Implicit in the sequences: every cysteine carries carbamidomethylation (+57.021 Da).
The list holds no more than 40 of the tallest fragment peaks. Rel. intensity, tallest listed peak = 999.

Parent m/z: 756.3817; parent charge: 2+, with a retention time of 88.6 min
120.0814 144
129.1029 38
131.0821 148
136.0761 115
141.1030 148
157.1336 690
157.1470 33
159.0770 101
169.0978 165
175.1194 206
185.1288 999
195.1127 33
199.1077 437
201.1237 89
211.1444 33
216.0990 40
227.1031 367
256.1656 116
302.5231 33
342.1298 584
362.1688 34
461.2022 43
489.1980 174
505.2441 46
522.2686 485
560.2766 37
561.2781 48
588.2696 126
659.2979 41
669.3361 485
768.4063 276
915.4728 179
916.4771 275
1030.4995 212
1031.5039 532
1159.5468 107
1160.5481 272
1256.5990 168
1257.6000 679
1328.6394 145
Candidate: ALAPEDFVFPSYR
Confidence: very strong
Calculated monoisotopic mass: 1510.7456 Da
Bond coverage: 9 of 12
Measured neutral mass: 1510.749 Da
Order not fixed by the main ion series: A1-L2, P10-Y12
Identified fragments: 120.0814: imm. F, 136.0761: imm. Y, 141.1030: int AP-CO, 157.1336: a2, 169.0978: int AP, 175.1194: y1, 185.1288: b2, 199.1077: int PE-CO, 227.1031: int PE, 256.1656: b3, 342.1298: int PED, 362.1688: int DFV, 489.1980: int PEDF, 505.2441: y4-NH3, 522.2686: y4, 588.2696: int PEDFV, 669.3361: y5, 768.4063: y6, 915.4728: y7, 1030.4995: y8, 1159.5468: y9, 1256.5990: y10

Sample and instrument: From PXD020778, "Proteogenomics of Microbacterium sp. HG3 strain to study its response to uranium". Material from Microbacterium sp. was analysed. Sample details: strain: HG3. Cleavage enzyme: trypsin. Data were collected on Q Exactive HF.